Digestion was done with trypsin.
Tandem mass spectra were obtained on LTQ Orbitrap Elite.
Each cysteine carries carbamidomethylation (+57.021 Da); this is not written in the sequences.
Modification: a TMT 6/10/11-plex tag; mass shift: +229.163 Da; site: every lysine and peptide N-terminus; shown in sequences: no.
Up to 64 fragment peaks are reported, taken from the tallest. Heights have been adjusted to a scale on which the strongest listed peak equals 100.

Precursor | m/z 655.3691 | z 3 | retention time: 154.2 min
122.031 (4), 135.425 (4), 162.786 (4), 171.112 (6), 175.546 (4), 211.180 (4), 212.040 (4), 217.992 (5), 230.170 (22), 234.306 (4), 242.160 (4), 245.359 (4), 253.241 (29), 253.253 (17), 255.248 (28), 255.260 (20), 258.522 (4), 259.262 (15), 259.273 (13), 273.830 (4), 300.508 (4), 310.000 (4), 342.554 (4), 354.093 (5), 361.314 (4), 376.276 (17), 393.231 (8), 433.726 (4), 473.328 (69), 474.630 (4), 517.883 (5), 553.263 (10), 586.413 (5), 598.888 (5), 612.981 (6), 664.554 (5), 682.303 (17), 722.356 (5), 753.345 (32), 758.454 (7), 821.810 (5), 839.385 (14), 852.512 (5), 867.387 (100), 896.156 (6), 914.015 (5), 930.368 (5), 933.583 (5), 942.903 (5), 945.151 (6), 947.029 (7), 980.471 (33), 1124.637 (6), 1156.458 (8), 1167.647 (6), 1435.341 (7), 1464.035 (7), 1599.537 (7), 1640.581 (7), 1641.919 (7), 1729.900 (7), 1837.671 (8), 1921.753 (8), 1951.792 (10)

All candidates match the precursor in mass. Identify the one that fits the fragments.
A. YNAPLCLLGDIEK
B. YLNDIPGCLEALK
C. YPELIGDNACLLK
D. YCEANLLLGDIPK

The answer is D. Match counts for b and y ions: 2 for A, 2 for B, 2 for C and 10 for D.

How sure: very high
Explained peaks: LG internal at 171.112, cleaved tag at 230.170, y1 at 376.276, b1 at 393.231, y2 at 473.328, b2 at 553.263, y3 at 586.413, b3 at 682.303, b4 at 753.345, y5 at 758.454, a5 at 839.385, b5 at 867.387, b6 at 980.471